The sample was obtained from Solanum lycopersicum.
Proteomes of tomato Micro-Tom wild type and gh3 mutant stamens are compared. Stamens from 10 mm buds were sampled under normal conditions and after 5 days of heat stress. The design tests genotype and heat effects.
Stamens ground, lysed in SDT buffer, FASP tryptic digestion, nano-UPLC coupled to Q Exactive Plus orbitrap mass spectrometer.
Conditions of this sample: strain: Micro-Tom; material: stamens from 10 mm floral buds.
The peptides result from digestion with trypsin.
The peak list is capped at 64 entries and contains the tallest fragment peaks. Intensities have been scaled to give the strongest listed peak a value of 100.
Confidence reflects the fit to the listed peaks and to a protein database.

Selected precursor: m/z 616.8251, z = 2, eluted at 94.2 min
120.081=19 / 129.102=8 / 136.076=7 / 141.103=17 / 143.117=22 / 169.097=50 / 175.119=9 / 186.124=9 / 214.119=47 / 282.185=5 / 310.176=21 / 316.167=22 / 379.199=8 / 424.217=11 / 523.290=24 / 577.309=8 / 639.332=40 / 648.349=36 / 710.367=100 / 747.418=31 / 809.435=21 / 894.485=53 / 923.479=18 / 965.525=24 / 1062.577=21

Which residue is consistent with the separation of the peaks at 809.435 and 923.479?
The match is asparagine (N): gap 114.044, residue mass 114.043.

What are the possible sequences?
(pyro)-QVVNVASFMVR
How sure: 0.99

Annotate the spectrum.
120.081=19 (imm F) / 129.102=8 (unassigned) / 136.076=7 (unassigned) / 141.103=17 (unassigned) / 143.117=22 (unassigned) / 169.097=50 (unassigned) / 175.119=9 (y1) / 186.124=9 (int. VN-CO) / 214.119=47 (int. VN) / 282.185=5 (a3) / 310.176=21 (b3) / 316.167=22 (unassigned) / 379.199=8 (unassigned) / 424.217=11 (b4) / 523.290=24 (b5) / 577.309=8 (unassigned) / 639.332=40 (y5) / 648.349=36 (unassigned) / 710.367=100 (y6) / 747.418=31 (unassigned) / 809.435=21 (y7) / 894.485=53 (unassigned) / 923.479=18 (y8) / 965.525=24 (unassigned) / 1062.577=21 (unassigned)

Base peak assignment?
The peak at m/z 710.367 is the ion y6, which here means the last 6 residues (ASFMVR), charge 1+.

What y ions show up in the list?
y1, y5, y6, y7 and y8.

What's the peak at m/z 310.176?
m/z 310.176 = b3; the first 3 residues (QVV), charge 1+.

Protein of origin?
Uncharacterized protein (LOC101257063, K4ATQ2), residues 141 to 151.